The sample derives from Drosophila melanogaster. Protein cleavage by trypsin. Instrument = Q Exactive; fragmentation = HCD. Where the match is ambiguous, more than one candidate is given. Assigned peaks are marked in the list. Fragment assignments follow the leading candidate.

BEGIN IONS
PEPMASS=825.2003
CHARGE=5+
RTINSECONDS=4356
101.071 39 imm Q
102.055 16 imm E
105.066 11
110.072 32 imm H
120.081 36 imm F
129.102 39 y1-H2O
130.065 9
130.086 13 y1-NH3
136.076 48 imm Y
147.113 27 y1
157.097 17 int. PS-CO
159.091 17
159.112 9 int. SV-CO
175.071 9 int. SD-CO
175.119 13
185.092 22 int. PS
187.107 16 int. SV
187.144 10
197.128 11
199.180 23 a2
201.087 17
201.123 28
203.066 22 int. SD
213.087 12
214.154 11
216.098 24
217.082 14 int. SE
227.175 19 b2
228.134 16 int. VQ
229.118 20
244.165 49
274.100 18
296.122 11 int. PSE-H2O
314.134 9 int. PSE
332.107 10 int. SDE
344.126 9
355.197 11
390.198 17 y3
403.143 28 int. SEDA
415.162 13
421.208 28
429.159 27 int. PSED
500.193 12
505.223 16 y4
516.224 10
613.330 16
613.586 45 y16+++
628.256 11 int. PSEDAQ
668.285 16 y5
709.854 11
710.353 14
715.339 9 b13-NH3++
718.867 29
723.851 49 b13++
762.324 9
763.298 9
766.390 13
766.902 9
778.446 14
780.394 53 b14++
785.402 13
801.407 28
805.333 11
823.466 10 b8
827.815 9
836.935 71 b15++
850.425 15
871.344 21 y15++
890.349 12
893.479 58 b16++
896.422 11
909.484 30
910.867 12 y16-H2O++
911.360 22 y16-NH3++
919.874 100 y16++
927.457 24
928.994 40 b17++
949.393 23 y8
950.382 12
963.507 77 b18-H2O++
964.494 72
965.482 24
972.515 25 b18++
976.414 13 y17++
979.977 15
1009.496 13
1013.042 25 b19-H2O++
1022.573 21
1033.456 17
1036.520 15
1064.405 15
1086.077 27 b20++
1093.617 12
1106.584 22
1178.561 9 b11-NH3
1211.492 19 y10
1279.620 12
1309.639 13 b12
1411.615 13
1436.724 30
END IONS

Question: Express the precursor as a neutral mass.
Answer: Applying (m/z − 1.00728) × 5 yields 4120.965 Da.

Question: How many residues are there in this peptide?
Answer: 37 residues.

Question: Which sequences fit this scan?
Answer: {"LILGTHTSDEQNHLLIASVQLPSEDAQFDGSHYDNEK": "secure"}

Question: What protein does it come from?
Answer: Chromatin assembly factor 1 p55 subunit (Caf1-55, Q24572), residues 70 to 106.

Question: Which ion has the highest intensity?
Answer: Ion: y16++. m/z: 919.874. Corresponds to the last 16 residues (PSEDAQFDGSHYDNEK), charge 2+.